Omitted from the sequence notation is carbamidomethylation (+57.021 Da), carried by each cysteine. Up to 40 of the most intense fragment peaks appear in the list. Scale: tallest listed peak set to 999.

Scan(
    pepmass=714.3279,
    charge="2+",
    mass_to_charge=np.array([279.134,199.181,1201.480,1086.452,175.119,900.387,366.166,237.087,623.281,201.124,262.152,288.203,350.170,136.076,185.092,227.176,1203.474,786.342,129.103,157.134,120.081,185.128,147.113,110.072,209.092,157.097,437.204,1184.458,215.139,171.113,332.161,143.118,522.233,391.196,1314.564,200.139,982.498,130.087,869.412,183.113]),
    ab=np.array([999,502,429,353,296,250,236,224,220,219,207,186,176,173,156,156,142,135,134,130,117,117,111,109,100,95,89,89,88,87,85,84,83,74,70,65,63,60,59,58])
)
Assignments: 175.119 y1, 262.152 y2, 391.196 y3, 522.233 y4, 623.281 y5, 786.342 y6, 900.387 y7, 1086.452 y9, 1201.480 y10, 1314.564 y11, 227.176 b2, 1184.458 y10-17, 199.181 a2, 136.076 imm Y
Best candidate: ILN[Deamidated]GENYTMESR (99%)
Chemical formula: C59H94N16O23S
Precursor mass error: +1.0 ppm
Backbone bonds with an ion: 10 of 11
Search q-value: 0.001
Neutral mass: 1426.641 Da

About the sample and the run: Organisms in this study: Spodoptera frugiperda and Trichoplusia ni. Sample conditions: strain: Sf21; material: cells; extract: tryptic peptides, high pH reversed-phase prefractionated; method: MaxQuant Andromeda peak list, HCD FTMS. Proteins were proteolysed with trypsin. Peaks come from MaxQuant's processed lists, in which most multiply charged fragments are given as 1+.